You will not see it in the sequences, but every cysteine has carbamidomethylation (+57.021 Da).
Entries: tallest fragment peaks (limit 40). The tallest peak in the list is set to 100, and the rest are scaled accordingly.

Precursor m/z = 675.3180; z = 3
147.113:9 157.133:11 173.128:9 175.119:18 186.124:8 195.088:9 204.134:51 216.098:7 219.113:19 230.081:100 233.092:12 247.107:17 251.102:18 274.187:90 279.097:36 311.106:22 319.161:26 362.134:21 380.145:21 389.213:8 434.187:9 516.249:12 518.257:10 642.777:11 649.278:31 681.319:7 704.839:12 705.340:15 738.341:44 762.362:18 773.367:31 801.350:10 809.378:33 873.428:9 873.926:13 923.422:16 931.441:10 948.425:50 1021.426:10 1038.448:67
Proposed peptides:
1) YDTVHGQFKGEISQDN(deam)GK | 99%
Modified residues: deamidation on N16; Mass error: +1.9 ppm; Explained intensity: 42%; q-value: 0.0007; Precursor neutral mass: 2022.932 Da; Stretches of unproven order: Y1-D2, G6-Q7, K9-E11, S13-Q14
Fragment annotation:
y1 +K: 147.11
y2 +G: 204.13
y3 +N(deam): 319.16
y4 +D: 434.19
y6 +SQ: 649.28
y7 +I: 762.36
y13++: 704.84
y14++ +H: 773.37
y16++ +TV: 873.43
b2 +YD: 279.10
b3 +T: 380.15
b7: 801.35
b8 +F: 948.43
y2-H2O: 186.12
b3-H2O: 362.13
a2: 251.10
y13++ isotope: 705.34
y16++ isotope: 873.93

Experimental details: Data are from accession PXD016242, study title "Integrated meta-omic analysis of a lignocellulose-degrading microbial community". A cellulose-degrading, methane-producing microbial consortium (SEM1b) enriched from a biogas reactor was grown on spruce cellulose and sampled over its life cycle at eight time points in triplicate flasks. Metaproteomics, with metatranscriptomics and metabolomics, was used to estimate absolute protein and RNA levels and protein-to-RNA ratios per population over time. The sample: organism: SEM1b microbial consortium (Ruminiclostridium thermocellum, Coprothermobacter proteolyticus, Methanothermobacter thermautotrophicus and others); material: cells from culture; medium: spruce cellulose medium; time: 23 h. Proteins were proteolysed with trypsin. Run on Q Exactive, fragmented with HCD.